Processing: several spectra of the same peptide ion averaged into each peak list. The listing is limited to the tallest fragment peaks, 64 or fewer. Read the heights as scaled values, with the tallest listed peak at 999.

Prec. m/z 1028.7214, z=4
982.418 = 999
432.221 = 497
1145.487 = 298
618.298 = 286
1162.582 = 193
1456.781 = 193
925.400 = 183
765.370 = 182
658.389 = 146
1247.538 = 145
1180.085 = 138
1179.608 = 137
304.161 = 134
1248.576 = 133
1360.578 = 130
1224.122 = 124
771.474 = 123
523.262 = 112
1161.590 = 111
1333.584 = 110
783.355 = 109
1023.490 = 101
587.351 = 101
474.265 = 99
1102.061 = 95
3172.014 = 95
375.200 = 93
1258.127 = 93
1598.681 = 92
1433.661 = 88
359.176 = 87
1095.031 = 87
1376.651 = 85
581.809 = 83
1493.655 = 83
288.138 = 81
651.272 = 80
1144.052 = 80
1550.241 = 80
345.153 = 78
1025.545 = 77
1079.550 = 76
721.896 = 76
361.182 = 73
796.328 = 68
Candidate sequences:
1. VGMAGSNVALHVNNLFDREYVASC(+57.02)FNTYGC(+57.02)FWGAER | 0.90
Modified residues: carbamidomethylation on C24 and carbamidomethylation on C30 | Formula: C181H263N51O54S3 | Calculated mass: 4110.8564 Da | Intensity explained: 48% | Backbone bonds with an ion: 12 of 35 | Protein match: Ferrichrome outer membrane transporter/phage receptor (fhuA, P06971) | Location: 702-737
Annotated peaks:
y2 304.16
y3 375.20
y4 432.22
y5 618.30
y6 765.37
y7 925.40
y8 982.42
y9 1145.49
y11 1360.58
b3 288.14
b4 359.18
b25(2+) 1376.65
b26(2+) 1433.66

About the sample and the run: Source species: Escherichia coli. Fragmentation was done with HCD.